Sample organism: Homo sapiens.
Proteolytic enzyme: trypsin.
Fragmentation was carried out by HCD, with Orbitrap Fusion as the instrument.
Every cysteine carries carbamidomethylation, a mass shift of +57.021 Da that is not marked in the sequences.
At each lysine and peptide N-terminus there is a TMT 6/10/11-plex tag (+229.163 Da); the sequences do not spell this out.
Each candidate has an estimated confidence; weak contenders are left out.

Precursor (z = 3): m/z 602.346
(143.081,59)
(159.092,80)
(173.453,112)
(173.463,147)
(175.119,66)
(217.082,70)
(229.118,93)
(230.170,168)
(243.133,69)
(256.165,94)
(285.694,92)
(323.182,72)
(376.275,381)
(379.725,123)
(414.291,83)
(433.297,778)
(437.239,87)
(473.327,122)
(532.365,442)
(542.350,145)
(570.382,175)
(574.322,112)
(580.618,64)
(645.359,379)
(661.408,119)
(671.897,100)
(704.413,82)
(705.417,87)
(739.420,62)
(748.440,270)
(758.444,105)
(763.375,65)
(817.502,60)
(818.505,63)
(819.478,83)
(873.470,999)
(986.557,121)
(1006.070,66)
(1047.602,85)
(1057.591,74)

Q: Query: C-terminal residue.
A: That is lysine (K).

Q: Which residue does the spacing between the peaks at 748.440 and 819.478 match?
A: The gap comes to 71.038. The residue that fits is alanine (A), residue mass 71.037.

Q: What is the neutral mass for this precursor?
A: The neutral mass is 1804.016 Da, from (m/z − 1.00728) × 3.

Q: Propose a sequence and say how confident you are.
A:
1. AICALDLASEVGK (confidence 99%)

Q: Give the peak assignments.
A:
int SE 217.082
int LD 229.118
whole tag 230.170
y1 376.275
b2 414.291
y2 433.297
y3 532.365
b3 574.322
b4 645.359
y4 661.408
y5 748.440
b5 758.444
y6 819.478
b6 873.470
b7 986.557
b8 1057.591